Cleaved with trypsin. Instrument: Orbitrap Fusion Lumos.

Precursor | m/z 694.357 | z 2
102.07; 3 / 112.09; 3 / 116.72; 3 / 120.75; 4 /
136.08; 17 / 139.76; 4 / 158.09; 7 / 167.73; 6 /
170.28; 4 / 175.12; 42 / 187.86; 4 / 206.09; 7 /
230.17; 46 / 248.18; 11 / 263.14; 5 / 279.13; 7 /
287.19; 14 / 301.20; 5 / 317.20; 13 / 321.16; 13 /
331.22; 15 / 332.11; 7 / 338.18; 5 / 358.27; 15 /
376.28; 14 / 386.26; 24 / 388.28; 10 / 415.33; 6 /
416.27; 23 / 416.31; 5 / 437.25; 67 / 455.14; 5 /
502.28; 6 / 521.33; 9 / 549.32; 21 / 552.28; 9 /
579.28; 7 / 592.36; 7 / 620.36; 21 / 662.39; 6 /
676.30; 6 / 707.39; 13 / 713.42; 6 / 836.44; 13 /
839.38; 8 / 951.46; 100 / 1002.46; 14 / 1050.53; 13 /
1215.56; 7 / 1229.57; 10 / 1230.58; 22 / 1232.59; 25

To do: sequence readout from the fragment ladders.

Converting the precursor at m/z 694.357 (2+) to neutral mass gives 1386.699 Da.

The y series is read from the C-terminus and starts from water plus a proton (19.018):
y1 175.12: +156.10 = R
y2 338.18: +163.06 = Y
y3 437.25: +99.07 = V
y4 552.28: +115.03 = D
y ion 839.38: +287.10 = a stretch of undetermined residues
y ion 1002.46: +163.08 = Y
The last y ion falls 385.25 short of MH+, which corresponds to a gap that may be R, or G + V, after taking off the terminal +229.16 (this step gives no order)

b series, N-terminal residue first, counted from a proton (1.007):
b1 287.19: +286.18 = G with the terminal +229.16
b2 386.26: +99.07 = V
b3 549.32: +163.06 = Y
b4 620.36: +71.04 = A
b5 707.39: +87.03 = S
b6 836.44: +129.05 = E
b7 951.46: +115.02 = D
b8 1050.53: +99.07 = V
The whole peptide (MH+ - H2O) lies 319.17 above the last b ion, matching a gap that may be R + Y (this step gives no order)

It matches (tmt)-GVYASEDVYR, which is 1386.698 Da by calculation.

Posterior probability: 99%
Explained peaks: 112.09: immonium R-NH3; 136.08: immonium Y; 158.09: y1-NH3+; 175.12: y1+; 230.17: whole tag; 263.14: internal-VY; 287.19: b1+; 321.16: y2-NH3+; 332.11: internal-SED; 338.18: y2+; 358.27: a2+; 386.26: b2+; 437.25: y3+; 521.33: a3+; 549.32: b3+; 552.28: y4+; 592.36: a4+; 620.36: b4+; 707.39: b5+; 836.44: b6+; 839.38: y7+; 951.46: b7+; 1002.46: y8+; 1050.53: b8+